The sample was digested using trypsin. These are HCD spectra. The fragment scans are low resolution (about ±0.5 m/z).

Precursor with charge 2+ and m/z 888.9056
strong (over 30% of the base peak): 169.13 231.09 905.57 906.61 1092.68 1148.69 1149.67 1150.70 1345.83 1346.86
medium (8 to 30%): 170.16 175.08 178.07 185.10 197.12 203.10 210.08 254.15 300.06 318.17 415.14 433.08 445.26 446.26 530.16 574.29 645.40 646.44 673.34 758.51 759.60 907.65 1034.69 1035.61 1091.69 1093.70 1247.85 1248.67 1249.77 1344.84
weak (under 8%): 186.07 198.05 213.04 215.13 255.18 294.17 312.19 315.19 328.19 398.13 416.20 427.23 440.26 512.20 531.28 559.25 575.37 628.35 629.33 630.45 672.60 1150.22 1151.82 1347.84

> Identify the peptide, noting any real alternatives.
1. DDSDPVGGEFLAEGGGVR | confident, 99%

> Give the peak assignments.
y1 = 175.08; a2 = 203.10; b2-H2O = 213.04; b2 = 231.09; b3-H2O = 300.06; b3 = 318.17; b4-H2O = 415.14; y5-H2O = 427.23; b4 = 433.08; y5 = 445.26; b5-H2O = 512.20; b5 = 530.16; b5 13C = 531.28; y6 = 574.29; y6 13C = 575.37; y7-NH3 = 628.35; b6 = 629.33; y7 = 645.40; y14²⁺ = 673.34; y8 = 758.51; y9 = 905.57; y10 = 1034.69; y11 = 1091.69; y12 = 1148.69; y13 = 1247.85; y14 = 1344.84

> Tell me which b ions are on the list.
b2, b3, b4, b5 and b6.